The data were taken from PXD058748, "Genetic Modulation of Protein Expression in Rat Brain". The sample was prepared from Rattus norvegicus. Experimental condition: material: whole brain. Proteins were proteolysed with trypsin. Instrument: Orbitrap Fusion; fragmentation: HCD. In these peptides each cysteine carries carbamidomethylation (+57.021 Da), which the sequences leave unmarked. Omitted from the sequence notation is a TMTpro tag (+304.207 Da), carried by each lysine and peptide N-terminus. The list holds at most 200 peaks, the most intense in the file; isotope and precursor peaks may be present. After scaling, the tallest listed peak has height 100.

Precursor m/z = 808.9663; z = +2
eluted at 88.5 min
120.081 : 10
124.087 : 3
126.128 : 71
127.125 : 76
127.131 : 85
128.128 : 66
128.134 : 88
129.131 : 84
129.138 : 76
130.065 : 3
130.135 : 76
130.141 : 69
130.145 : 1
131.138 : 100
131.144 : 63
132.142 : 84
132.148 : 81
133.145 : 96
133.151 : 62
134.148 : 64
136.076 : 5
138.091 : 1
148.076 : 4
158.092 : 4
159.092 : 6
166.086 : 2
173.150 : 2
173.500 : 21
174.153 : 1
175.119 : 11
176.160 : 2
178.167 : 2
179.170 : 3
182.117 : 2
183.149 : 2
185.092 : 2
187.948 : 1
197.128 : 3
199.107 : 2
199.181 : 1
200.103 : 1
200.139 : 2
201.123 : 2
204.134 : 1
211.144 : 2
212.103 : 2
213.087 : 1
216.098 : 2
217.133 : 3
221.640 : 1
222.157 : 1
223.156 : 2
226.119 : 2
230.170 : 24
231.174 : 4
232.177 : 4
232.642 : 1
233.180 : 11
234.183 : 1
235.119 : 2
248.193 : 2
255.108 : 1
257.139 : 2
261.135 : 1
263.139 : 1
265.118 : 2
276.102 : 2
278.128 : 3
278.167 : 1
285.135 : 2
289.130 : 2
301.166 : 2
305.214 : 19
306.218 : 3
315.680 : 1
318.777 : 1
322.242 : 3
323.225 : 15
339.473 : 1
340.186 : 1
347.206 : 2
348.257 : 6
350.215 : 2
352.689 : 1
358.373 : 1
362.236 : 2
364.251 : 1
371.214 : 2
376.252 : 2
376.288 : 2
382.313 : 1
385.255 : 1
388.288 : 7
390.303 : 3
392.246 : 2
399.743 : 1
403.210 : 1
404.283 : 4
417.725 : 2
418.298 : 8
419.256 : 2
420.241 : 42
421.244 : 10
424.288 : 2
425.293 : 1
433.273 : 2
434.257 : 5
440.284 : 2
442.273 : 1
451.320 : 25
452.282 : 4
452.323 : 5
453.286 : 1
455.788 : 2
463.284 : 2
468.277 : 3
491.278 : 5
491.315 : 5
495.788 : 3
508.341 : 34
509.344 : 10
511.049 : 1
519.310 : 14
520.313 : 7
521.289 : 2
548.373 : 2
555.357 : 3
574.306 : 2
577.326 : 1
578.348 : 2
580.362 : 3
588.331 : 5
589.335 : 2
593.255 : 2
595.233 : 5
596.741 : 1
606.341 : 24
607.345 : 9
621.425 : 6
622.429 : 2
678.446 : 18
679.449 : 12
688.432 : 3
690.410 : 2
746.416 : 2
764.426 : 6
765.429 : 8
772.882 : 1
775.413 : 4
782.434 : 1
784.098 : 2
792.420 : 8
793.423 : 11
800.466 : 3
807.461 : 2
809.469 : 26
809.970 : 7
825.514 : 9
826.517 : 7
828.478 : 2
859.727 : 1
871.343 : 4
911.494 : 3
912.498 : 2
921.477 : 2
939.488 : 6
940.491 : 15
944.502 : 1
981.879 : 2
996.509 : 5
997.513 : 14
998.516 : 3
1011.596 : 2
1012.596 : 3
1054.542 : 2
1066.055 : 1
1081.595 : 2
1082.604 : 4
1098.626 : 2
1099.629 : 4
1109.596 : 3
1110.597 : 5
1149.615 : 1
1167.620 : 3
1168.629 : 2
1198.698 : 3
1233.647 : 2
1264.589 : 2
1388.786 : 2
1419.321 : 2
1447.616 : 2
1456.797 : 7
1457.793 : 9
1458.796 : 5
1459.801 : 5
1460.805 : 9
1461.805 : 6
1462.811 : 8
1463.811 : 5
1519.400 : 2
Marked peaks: y(1) 451.320; y(2) 508.341; y(3) 621.425; y(4) 678.446; y(5) 825.514; y(6) 1011.596; y(7) 1098.626; b(1) 420.241; b(2) 519.310; b(3) 606.341; b(4) 792.420; b(5) 939.488; b(6) 996.509; b(7) 1109.596; y(7)-NH3 1081.595; b(3)-H2O 588.331; b(5)-H2O 921.477; a(1) 392.246; a(2) 491.315; a(3) 578.348; a(4) 764.426; a(5) 911.494; immonium F 120.081; immonium W 159.092; intact tag 305.214; reporter 126.128; reporter 127.125; reporter 127.131; reporter 128.128; reporter 128.134; reporter 129.131; reporter 129.138; reporter 130.135; reporter 130.141; reporter 130.145; reporter 131.138; reporter 131.144; reporter 132.142; reporter 132.148; reporter 133.145; reporter 133.151; reporter 134.148; intact tag 13C 306.218; b(1) 13C 421.244; y(1) 13C 452.323; y(2) 13C 509.344; b(2) 13C 520.313; b(3)-H2O 13C 589.335; b(3) 13C 607.345; y(3) 13C 622.429; y(4) 13C 679.449; y(5) 13C 826.517; a(5) 13C 912.498
Peptide matches: {"DVSWFGIGK": 0.99}
Modifications: only the fixed ones
Error: -2.4 ppm
Bonds covered: 8 of 8
From protein: Tyrosine-protein kinase receptor (Ntrk2, A0A0G2K5X6)
Organism: Rattus norvegicus
Observed mass: 1615.918 Da
Order taken from the database: none